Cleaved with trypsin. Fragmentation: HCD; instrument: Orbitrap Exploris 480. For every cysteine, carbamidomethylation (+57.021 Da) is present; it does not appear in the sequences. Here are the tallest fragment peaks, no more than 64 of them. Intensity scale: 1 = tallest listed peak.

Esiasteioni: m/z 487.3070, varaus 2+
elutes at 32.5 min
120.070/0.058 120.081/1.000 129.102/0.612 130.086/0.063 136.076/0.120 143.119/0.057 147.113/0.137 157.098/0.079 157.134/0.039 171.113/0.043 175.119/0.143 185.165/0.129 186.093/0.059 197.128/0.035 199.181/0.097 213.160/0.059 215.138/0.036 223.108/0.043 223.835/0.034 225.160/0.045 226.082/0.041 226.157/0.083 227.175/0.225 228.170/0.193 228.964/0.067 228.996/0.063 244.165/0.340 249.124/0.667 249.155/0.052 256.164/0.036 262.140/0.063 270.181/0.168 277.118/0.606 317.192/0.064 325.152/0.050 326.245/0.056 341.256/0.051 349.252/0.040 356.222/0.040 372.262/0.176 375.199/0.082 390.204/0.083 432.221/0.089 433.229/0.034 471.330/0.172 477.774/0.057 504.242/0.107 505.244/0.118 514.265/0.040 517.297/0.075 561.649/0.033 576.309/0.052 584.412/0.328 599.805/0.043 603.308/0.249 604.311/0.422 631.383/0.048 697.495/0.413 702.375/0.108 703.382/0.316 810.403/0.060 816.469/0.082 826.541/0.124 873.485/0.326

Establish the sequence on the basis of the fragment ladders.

Precursor m/z 487.3070 at 2+ works out to 972.599 Da neutral mass.

y series, C-terminal residue first, counted from water plus a proton (19.018):
y1 147.113: +128.095 = K
y2 244.165: +97.052 = P
y3 372.262: +128.097 = K
y4 471.330: +99.068 = V
y5 584.412: +113.082 = L/I
y6 697.495: +113.083 = L/I
y7 826.541: +129.046 = E
Gap from the last y ion to MH+: 147.07 = F

From the N-terminus, the b series, with one proton (1.007) as its origin:
b2 277.118: +276.111 = a mass that would fit E + F
b3 390.204: +113.086 = L/I

Assigned peptide FEILVKPK, theoretical mass 972.601 Da. The mass differences alone cannot distinguish L from I.

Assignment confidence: 0.99
Marked peaks:
- 120.081: imm(F)
- 129.102: y1-H2O
- 130.086: y1-NH3
- 147.113: y1
- 185.165: LV-CO internal
- 199.181: IL-CO internal
- 213.160: LV internal
- 226.157: y2-H2O
- 227.175: IL internal
- 228.170: VK internal
- 244.165: y2
- 249.124: a2
- 277.118: b2
- 326.245: ILV internal
- 341.256: LVK internal
- 349.252: y6 2+
- 372.262: y3
- 390.204: b3
- 471.330: y4
- 584.412: y5
- 697.495: y6
- 826.541: y7